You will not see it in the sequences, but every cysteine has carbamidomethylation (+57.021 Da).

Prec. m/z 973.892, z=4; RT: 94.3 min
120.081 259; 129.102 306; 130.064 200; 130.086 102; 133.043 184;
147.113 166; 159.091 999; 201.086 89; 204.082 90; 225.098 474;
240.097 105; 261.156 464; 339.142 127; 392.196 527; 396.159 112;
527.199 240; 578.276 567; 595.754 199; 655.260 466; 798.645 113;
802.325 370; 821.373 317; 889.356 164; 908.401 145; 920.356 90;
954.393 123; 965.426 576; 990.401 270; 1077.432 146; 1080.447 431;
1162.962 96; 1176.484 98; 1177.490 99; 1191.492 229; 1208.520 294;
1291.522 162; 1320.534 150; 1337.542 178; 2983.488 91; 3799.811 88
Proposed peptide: SHNGMQFSTWDNDNDKFEGNCAEQDGSGWWMNK
Confidence: 0.99
Modifications: only the fixed ones | Formula: C164H226N48O58S3 | Calculated mass: 3891.5373 Da | Explained intensity: 91% | Backbone bonds with an ion: 22 of 32 | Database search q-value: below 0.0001 | Protein: Fibrinogen gamma chain (FGG, P02679) | Residues: 332-364 | Organism: Homo sapiens | Order taken from the database: S1-H2, N12-E18, G19-N20, C21-A22, G28-W29
Assignments: 147.113 -> y1, 261.156 -> y2, 392.196 -> y3, 578.276 -> y4, 821.373 -> y6, 908.401 -> y7, 965.426 -> y8, 1080.447 -> y9, 1208.520 -> y10, 1337.542 -> y11, 225.098 -> b2, 339.142 -> b3, 396.159 -> b4, 527.199 -> b5, 655.260 -> b6, 802.325 -> b7, 889.356 -> b8, 990.401 -> b9, 1176.484 -> b10, 1291.522 -> b11, 1077.432 -> b18^2, 1162.962 -> b20^2, 129.102 -> y1-H2O, 130.086 -> y1-NH3, 1191.492 -> y10-NH3, 595.754 -> y10-H2O^2, 1320.534 -> y11-NH3, 201.086 -> AE internal, 120.081 -> Imm-F, 133.043 -> Imm-C(cam), 159.091 -> Imm-W, 1177.490 -> b10+i

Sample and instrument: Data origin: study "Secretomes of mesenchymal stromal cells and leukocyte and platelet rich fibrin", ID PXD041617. Taxonomy: Homo sapiens. Sample conditions: material: L-PRF conditioned medium; extract: conditioned medium, 3 kDa ultrafiltration. Peptides were generated by digestion with trypsin. Fragmentation by HCD; spectra measured on LTQ Orbitrap Elite.